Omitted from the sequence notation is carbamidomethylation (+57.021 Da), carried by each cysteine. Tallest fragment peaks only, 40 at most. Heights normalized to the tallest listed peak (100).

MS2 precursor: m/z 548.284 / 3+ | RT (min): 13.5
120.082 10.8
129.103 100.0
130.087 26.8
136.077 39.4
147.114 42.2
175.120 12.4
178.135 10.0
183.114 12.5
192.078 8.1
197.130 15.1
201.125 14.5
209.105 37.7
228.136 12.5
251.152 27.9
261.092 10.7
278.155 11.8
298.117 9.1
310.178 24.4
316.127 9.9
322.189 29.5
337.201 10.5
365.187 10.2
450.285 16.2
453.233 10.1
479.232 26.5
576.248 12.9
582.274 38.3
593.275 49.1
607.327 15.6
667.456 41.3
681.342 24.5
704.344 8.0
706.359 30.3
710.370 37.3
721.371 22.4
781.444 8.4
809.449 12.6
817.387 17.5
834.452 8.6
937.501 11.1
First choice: KAHIMEVQINGGSMK
How sure: 99%
Intensity explained: 53%
From protein: 60S ribosomal protein L3 (PF3D7_1027800, Q8IJC6)
Position in protein: 172-186
Taxon: Plasmodium falciparum
Residues whose order the peaks leave open: K1-H3, M5-E6, V7-Q8
Ions assigned: y1+ at 147.114, y2+ at 278.155, y3+ at 365.187, y5+ at 479.232, y6+ at 593.275, y7+ at 706.359, b3+ at 337.201, b4+ at 450.285, b6+ at 710.370, b8+ at 937.501, y1-H2O+ at 129.103, y1-NH3+ at 130.087, y6-NH3+ at 576.248, y8-NH3+ at 817.387, b2-NH3+ at 183.114, NGGS internal at 316.127, AHI internal at 322.189, AHIM internal at 453.233

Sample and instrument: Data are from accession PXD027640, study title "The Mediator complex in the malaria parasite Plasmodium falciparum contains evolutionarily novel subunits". Organism: Plasmodium falciparum 3D7. The study asks whether Plasmodium falciparum has a Mediator complex. It identifies interaction partners of the conserved Mediator subunit PfMed31 by co-immunoprecipitation of HA-tagged PfMed31 from parasites, followed by mass spectrometry. Only one pull-down run is deposited. Experimental condition: strain: 3D7; genotype: PfMed31 HA-tagged; treatment: bait: PfMed31-HA. Proteolysis was carried out with trypsin. The instrument was Q Exactive.